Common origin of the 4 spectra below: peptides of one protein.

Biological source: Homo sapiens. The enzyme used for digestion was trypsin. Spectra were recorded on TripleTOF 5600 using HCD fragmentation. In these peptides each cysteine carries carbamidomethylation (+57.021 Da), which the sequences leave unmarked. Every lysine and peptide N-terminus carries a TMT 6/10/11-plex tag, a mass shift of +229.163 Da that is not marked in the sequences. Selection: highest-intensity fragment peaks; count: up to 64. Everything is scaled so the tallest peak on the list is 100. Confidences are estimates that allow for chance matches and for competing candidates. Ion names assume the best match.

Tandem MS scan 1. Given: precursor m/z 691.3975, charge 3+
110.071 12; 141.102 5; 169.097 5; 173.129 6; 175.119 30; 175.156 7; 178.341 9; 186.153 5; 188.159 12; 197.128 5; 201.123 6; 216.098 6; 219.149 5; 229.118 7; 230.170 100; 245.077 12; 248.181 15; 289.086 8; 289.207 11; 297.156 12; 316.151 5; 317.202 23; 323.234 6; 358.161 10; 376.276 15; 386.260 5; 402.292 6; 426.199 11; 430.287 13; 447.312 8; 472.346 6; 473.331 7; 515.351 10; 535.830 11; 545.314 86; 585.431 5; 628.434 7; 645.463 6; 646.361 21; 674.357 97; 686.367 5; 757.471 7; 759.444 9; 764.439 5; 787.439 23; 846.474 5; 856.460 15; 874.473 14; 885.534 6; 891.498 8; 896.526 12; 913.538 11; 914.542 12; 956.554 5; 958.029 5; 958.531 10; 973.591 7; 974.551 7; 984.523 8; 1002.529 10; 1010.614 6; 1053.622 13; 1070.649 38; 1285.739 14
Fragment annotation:
y1 +R	175.119
y3 +LK	645.463
y3++	323.234
y6 +AQE	973.591
y7 +P	1070.649
y7++	535.830
y9 +SQ	1285.739
y11++ +EI	764.439
b1 +S	317.202
b2 +L	430.287
b3 +D	545.314
b4 +E	674.357
b5 +I	787.439
b6 +S	874.473
b7 +Q	1002.529
y2-NH3	515.351
y3-NH3	628.434
y4-NH3	757.471
y5-NH3	885.534
y7-NH3	1053.622
b6-H2O	856.460
b7-H2O	984.523
a1	289.207
a2	402.292
a4	646.361
a5	759.444
a6	846.474
internal PA-CO	141.102
internal PA	169.097
internal IS-CO	173.129
internal IS	201.123
internal SQ	216.098
internal LD	229.118
internal DE	245.077
internal QPA	297.156
internal LDE	358.161
internal PAQE	426.199
intact tag	230.170
Candidate peptides:
1) SLDEISQPAQELKR (99%)

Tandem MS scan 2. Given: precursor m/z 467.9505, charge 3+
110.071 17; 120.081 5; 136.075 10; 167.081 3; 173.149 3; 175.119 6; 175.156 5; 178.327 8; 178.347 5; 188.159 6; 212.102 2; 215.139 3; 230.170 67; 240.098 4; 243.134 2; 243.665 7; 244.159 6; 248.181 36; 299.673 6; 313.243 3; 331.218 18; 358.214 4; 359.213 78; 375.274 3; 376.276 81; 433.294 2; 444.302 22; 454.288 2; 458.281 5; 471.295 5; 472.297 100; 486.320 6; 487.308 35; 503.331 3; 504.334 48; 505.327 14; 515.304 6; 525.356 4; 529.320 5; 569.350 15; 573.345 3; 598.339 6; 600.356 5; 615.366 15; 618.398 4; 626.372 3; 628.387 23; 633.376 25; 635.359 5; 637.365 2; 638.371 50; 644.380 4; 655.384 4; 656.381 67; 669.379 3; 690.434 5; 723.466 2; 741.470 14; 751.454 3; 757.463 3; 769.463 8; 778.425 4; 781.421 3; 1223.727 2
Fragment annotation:
y1 +K	376.276
y2 +Q	504.334
y3 +E	633.376
b1 +E	359.213
b2 +L	472.297
b3 +P	569.350
b4 +S	656.381
b5 +L	769.463
y2-NH3	487.308
y2-NH3++	244.159
y3-H2O	615.366
b2-H2O	454.288
b4-H2O	638.371
b5-H2O	751.454
a1	331.218
a2	444.302
a4	628.387
a5	741.470
internal LE-CO	215.139
internal LE	243.134
intact tag	230.170
Candidate peptides:
1) ELPSLEQK (99%)

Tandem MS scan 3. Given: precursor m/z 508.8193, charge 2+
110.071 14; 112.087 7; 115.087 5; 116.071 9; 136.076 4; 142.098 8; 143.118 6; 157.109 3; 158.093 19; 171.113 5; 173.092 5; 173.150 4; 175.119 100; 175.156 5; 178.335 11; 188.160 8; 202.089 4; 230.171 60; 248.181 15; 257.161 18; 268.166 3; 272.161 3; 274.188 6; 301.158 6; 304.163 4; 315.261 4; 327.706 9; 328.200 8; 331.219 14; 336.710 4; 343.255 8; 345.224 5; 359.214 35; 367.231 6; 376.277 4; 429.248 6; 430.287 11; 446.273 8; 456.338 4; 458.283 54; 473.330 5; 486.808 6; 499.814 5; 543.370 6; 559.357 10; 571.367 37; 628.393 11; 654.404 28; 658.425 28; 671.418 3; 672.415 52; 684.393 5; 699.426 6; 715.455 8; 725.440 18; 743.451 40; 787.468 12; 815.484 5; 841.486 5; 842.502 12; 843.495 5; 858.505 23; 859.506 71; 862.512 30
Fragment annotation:
y1 +R	175.119
y2 +V	274.188
y3 +A	345.224
y4 +T	446.273
y5 +I	559.357
y6 +V	658.425
b1 +E	359.214
b2 +V	458.283
b3 +I	571.367
b4 +T	672.415
b5 +A	743.451
y1-H2O	157.109
y1-NH3	158.093
y2-NH3	257.161
y3-NH3	328.200
y4-NH3	429.248
b4-H2O	654.404
b5-H2O	725.440
a1	331.219
a2	430.287
a3	543.370
a5	715.455
p-H2O++	499.814
internal AV-CO	143.118
internal AV	171.113
internal TA	173.092
internal TAV	272.161
imm. R-NH3	112.087
intact tag	230.171
Candidate peptides:
1) EVITAVR (99%)

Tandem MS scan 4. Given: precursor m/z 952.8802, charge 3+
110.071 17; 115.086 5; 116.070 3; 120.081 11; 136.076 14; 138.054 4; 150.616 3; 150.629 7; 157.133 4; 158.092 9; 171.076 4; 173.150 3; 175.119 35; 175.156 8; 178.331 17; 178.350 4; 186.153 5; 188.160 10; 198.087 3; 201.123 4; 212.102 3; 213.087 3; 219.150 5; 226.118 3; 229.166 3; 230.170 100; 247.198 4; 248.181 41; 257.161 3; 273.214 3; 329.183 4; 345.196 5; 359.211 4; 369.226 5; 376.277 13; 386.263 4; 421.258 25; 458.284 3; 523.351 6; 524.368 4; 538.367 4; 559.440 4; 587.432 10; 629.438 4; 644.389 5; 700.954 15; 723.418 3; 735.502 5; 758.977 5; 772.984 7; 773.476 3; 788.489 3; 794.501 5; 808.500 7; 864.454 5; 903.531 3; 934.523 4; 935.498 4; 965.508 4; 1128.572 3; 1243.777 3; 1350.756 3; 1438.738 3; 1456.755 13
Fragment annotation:
y1 +R	175.119
y3 +FV	421.258
y8	864.454
y9 +T	965.508
y10 +Y	1128.572
y14	1456.755
b1 +K	587.432
b3++ +MK	538.367
b6++ +PLD	700.954
b8++ +GS	772.984
b9++ +A	808.500
y1-NH3	158.092
y2-NH3	257.161
y14-H2O	1438.738
a1	559.440
internal GSAL	329.183
imm. F	120.081
imm. Y	136.076
intact tag	230.170
Candidate peptides:
1) KMKPLDGSALYTGSALDFVR (99%)

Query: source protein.
Collagen alpha-3(VI) chain (COL6A3, P12111).